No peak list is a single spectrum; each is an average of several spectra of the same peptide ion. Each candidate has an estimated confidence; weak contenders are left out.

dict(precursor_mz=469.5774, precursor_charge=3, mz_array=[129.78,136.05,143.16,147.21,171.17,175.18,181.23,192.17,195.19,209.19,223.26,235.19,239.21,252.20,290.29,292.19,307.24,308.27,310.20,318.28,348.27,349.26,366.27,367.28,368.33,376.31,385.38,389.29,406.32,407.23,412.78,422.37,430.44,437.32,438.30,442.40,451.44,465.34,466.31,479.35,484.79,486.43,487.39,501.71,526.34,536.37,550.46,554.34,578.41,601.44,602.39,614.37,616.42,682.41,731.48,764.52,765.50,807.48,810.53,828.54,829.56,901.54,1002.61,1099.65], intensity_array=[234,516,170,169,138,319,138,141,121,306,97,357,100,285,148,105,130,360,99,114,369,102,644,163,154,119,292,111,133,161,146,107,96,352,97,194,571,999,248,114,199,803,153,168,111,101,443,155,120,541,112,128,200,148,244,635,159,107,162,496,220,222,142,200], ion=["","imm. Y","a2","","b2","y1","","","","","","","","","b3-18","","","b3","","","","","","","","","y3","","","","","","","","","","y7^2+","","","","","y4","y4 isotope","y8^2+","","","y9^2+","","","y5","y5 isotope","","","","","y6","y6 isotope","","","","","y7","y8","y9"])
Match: VAHPTHYDTPLR - confident
Theoretical neutral mass: 1405.7102 Da; Bond coverage: 9 of 11

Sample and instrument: This one is from Zea mays. The technique used to fragment the peptides was HCD. Low-resolution MS/MS; allow 0.5 m/z on fragment masses.